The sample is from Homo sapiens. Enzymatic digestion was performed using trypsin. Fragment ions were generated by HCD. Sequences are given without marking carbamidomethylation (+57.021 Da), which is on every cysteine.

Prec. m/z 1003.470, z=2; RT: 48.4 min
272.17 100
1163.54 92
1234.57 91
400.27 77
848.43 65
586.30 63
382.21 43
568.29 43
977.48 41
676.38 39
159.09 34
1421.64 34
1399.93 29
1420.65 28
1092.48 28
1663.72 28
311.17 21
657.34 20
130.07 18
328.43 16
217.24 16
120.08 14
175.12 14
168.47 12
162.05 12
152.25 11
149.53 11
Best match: VAAWSAWAADQ[+0.9840]GDFEKPR - 0.99
Modifications: deamidation on Q11; Backbone bonds with an ion: 10 of 17; Protein: Epidermal growth factor receptor kinase substrate 8 (EPS8, Q12929); Position in protein: 233-250; Order taken from the database: V1-A6, G12-D13, F14-E15
Assigned peaks: 175.12 = y1, 272.17 = y2, 400.27 = y3, 676.38 = y5, 848.43 = y7, 977.48 = y8, 1092.48 = y9, 1163.54 = y10, 1234.57 = y11, 1420.65 = y12, 586.30 = b6, 568.29 = b6-H2O, 120.08 = immonium F, 159.09 = immonium W, 1421.64 = y12 isotope